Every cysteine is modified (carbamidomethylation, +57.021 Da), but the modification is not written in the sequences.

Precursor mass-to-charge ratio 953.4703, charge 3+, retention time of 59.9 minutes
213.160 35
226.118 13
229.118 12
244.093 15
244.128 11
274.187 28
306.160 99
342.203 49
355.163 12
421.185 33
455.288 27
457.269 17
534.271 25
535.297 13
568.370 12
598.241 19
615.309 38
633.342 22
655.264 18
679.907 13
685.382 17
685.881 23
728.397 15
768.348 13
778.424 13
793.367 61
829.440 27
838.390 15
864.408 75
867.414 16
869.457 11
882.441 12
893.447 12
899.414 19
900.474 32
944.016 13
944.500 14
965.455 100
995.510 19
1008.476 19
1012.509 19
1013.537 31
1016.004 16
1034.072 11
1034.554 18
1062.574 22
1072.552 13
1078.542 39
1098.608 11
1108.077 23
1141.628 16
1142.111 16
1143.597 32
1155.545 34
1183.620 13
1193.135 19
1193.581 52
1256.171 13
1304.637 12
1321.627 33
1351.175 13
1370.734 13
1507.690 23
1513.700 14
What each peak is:
306.160,y2
421.185,y3
534.271,y4
633.342,y5
793.367,y6
864.408,y7
965.455,y8
1078.542,y9
1321.627,y11
1507.690,y13
838.390,y15(2+)
213.160,b2
342.203,b3
455.288,b4
568.370,b5
869.457,b8
1183.620,b12
995.510,b10-H2O
226.118,int GPA
229.118,int VE
244.093,int QD
355.163,int PAGE
Assignment: LVELLDADGSLGPAGEQDLTACVLDMR
Estimated probability: 0.99
Mods: only the fixed ones | Formula: C120H200N32O44S2 | Intensity explained: 48% | Bond coverage: 16 of 26 | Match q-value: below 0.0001 | Protein match: Exopolyphosphatase (FRAAL0968, Q0RS31) | Residues: 150-176 | Measured neutral mass: 2857.389 Da | Order not shown by the fragments: L1-V2, D6-D8, G9-G12, P13-A14, G15-E16, Q17-D18, M26-R27

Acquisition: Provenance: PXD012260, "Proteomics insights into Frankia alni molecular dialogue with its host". Species sampled: Frankia alni ACN14a. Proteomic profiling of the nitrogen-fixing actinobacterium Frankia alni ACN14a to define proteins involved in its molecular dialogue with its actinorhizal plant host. Recorded for this sample: strain: ACN14a. Digestion enzyme: trypsin. The measurements were made on Q Exactive.